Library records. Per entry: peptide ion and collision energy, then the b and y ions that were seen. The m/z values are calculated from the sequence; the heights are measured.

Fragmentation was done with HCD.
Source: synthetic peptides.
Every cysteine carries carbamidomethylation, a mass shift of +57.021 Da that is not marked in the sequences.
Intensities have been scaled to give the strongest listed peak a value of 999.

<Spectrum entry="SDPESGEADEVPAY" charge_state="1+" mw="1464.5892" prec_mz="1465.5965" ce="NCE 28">
<masses>350.171 429.162 449.239 516.194 573.215 702.258 773.295 888.322 1017.364 1116.433 1213.485 1263.538 1284.523</masses>
<heights>120 20 30 30 20 130 140 80 390 999 10 40 20</heights>
<assignment>"y3" "b4" "y4" "b5" "b6" "b7" "b8" "b9" "b10" "b11" "b12" "y12" "b13"</assignment>
</Spectrum>

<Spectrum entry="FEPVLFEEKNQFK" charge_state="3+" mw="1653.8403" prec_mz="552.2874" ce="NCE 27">
<masses>147.113 277.118 294.181 397.214 535.269 536.283 586.324 591.811 641.346 664.378 689.872 754.393 793.420 922.463 1069.531 1182.615</masses>
<heights>20 200 10 20 30 30 20 150 60 20 999 20 20 30 50 40</heights>
<assignment>"y1" "b2" "y2" "y6++" "y8++" "y4" "b5" "y9++" "y10++" "y5" "y11++" "y12++" "y6" "y7" "y8" "y9"</assignment>
</Spectrum>

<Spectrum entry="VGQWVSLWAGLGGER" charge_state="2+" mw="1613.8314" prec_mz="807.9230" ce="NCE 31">
<masses>157.097 175.119 285.156 361.183 418.204 471.235 531.289 570.303 588.310 657.336 659.347 770.420 845.426 956.499 958.510 1027.536 1045.542 1144.611 1330.690</masses>
<heights>30 50 300 30 120 230 30 110 270 20 330 20 490 20 200 40 999 380 190</heights>
<assignment>"b2" "y1" "b3" "y3" "y4" "b4" "y5" "b5" "y6" "b6" "y7" "b7" "y8" "b8" "y9" "b9" "y10" "y11" "y12"</assignment>
</Spectrum>

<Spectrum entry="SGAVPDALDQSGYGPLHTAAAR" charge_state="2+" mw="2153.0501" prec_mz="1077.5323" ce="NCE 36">
<masses>145.061 175.119 216.098 317.193 388.230 489.278 626.337 836.474 893.495 920.453 1056.558 1113.580 1200.612 1328.671 1443.698 1556.782 1627.819 1839.898</masses>
<heights>300 120 999 70 100 240 270 100 470 110 180 370 440 380 370 80 90 360</heights>
<assignment>"b2" "y1" "b3" "y3" "y4" "y5" "y6" "y8" "y9" "y18++" "y10" "y11" "y12" "y13" "y14" "y15" "y16" "y18"</assignment>
</Spectrum>

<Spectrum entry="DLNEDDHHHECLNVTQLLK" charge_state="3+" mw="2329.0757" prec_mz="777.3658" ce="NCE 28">
<masses>147.113 229.118 260.197 343.161 373.281 472.204 501.340 602.387 621.742 677.861 702.258 746.390 814.920 815.321 864.855 872.433 915.379 929.947 976.375 979.408 994.468 1035.950 1051.490 1088.613 1092.492 1217.656</masses>
<heights>327 288 346 77 77 77 58 192 173 230 77 288 327 96 154 173 77 346 173 461 384 384 999 211 211 96</heights>
<assignment>"y1" "b2" "y2" "b3" "y3" "b4" "y4" "y5" "b10++" "y11++" "b6" "y12++" "y13++" "b13++" "b14++" "y14++" "b15++" "y15++" "b8" "b16++" "y16++" "b17++" "y17++" "y9" "b18++" "y10"</assignment>
</Spectrum>

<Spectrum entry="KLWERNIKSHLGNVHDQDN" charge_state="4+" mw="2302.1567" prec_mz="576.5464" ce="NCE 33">
<masses>133.061 242.186 248.088 376.146 414.230 428.266 431.579 469.274 470.772 488.281 534.819 559.318 582.959 605.004 618.274 628.232 643.346 646.865 682.321 686.033 688.000 703.407 724.375 725.695 788.939 827.452 838.473 841.344 898.365 907.003 940.536 964.516 1011.449</masses>
<heights>999 83 300 67 33 50 183 300 50 50 67 83 33 83 33 150 583 366 716 200 283 100 433 316 150 117 333 50 266 50 150 67 83</heights>
<assignment>"y1" "b2" "y2" "y3" "b6++" "b3" "b10+++" "b11+++" "b7++" "b12+++" "b8++" "b14+++" "y15+++" "b15+++" "y11++" "y5" "b16+++" "b10++" "y12++" "b17+++" "y17+++" "b11++" "b18+++" "y18+++" "b13++" "b6" "b14++" "y7" "y8" "b15++" "b7" "b16++" "y9"</assignment>
</Spectrum>

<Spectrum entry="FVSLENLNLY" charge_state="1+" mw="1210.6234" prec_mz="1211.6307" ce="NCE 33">
<masses>182.081 247.144 295.165 334.176 447.260 576.303 690.346 803.430 917.473 1030.557</masses>
<heights>40 549 80 849 200 549 599 999 180 330</heights>
<assignment>"y1" "b2" "y2" "b3" "b4" "b5" "b6" "b7" "b8" "b9"</assignment>
</Spectrum>

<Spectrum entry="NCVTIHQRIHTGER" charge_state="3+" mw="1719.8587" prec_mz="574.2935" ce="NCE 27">
<masses>175.119 275.081 374.149 434.741 475.197 498.770 567.300 623.842 674.366 723.900 773.881 803.915</masses>
<heights>60 290 90 40 40 80 280 190 759 999 40 80</heights>
<assignment>"y1" "b2" "b3" "y7++" "b4" "y8++" "y9++" "y10++" "y11++" "y12++" "b13++" "y13++"</assignment>
</Spectrum>

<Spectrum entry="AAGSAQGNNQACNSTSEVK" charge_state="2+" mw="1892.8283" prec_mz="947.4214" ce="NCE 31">
<masses>143.081 147.113 200.103 246.181 287.135 358.172 375.224 462.256 486.231 543.252 563.304 650.336 657.295 764.378 768.839 771.338 804.358 876.384 899.397 924.409 970.434 995.446 1123.505 1237.548 1351.591 1408.612 1536.671</masses>
<heights>70 380 260 490 330 350 70 529 320 80 330 549 150 450 270 80 160 140 270 879 170 999 320 360 140 939 180</heights>
<assignment>"b2" "y1" "b3" "y2" "b4" "b5" "y3" "y4" "b6" "b7" "y5" "y6" "b8" "y7" "y14++" "b9" "y15++" "y17++" "b10" "y8" "b11" "y9" "y10" "y11" "y12" "y13" "y14"</assignment>
</Spectrum>

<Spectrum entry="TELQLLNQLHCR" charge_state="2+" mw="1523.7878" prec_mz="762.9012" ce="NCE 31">
<masses>175.119 231.098 335.150 344.182 414.201 470.743 472.209 527.285 585.293 591.314 647.856 698.408 712.377 713.351 812.451 827.394 940.478 1053.562 1181.621 1190.653 1294.705 1350.683</masses>
<heights>90 839 320 280 20 30 390 90 320 110 330 50 40 220 20 899 999 819 350 40 150 20</heights>
<assignment>"y1" "b2" "y2" "b3" "y6++" "y7++" "y3" "y8++" "y4" "y9++" "y10++" "b6" "y11++" "y5" "b7" "y6" "y7" "y8" "y9" "b10" "y10" "b11"</assignment>
</Spectrum>

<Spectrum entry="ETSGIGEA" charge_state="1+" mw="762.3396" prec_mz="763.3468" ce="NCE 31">
<masses>231.098 276.119 375.151 389.203 446.225 488.235 533.257 545.257 674.299</masses>
<heights>228 371 999 157 114 243 171 185 128</heights>
<assignment>"b2" "y3" "b4" "y4" "y5" "b5" "y6" "b6" "b7"</assignment>
</Spectrum>

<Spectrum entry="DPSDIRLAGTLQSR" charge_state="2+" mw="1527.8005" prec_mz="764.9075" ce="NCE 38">
<masses>175.119 213.087 262.151 300.119 415.146 501.296 503.294 557.838 615.352 661.363 707.394 732.400 845.484</masses>
<heights>110 20 20 50 30 30 10 809 20 60 999 90 110</heights>
<assignment>"y1" "b2" "y2" "b3" "b4" "y9++" "y4" "y10++" "y11++" "y6" "y13++" "y7" "y8"</assignment>
</Spectrum>

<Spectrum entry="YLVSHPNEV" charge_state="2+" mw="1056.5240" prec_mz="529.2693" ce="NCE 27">
<masses>118.086 277.155 376.223 447.738 458.225 470.730 595.283 600.314 682.315 781.384 811.410 894.468 940.452</masses>
<heights>50 430 30 10 230 50 50 40 220 999 30 200 100</heights>
<assignment>"y1" "b2" "b3" "y8++" "y4" "b8++" "y5" "b5" "y6" "y7" "b7" "y8" "b8"</assignment>
</Spectrum>